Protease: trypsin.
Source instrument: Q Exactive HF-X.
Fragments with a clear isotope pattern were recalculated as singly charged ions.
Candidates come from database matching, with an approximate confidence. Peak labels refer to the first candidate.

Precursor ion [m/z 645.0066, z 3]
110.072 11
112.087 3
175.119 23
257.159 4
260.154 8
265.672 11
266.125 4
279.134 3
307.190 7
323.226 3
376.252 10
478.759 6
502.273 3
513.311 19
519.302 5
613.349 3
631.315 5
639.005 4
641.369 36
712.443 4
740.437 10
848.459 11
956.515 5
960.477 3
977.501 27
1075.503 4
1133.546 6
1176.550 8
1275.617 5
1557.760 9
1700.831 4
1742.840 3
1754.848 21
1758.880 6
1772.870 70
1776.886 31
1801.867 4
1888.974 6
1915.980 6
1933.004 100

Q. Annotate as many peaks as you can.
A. 175.119 y1 +R, 519.302 y4 +STR, 260.154 y4++, 848.459 y7 +SLE, 977.501 y8 +E, 1557.760 y13, 376.252 b1 +[TMTpro]-A, 513.311 b2 +H, 257.159 b2++, 641.369 b3 +Q, 740.437 b4 +V, 956.515 b6 +TD, 478.759 b6++, 1758.880 b13, 502.273 y4-NH3, 631.315 y5-NH3, 960.477 y8-NH3, 1075.503 y9-NH3, 1176.550 y10-NH3, 1275.617 y11-NH3, 712.443 a4, 639.005 precursor-H2O+++, 1933.004 precursor, 266.125 HQ internal, 110.072 immonium H, 112.087 immonium R-NH3

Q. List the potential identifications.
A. [TMTpro]-AHQVTDESLESTRR
Reliability: 0.99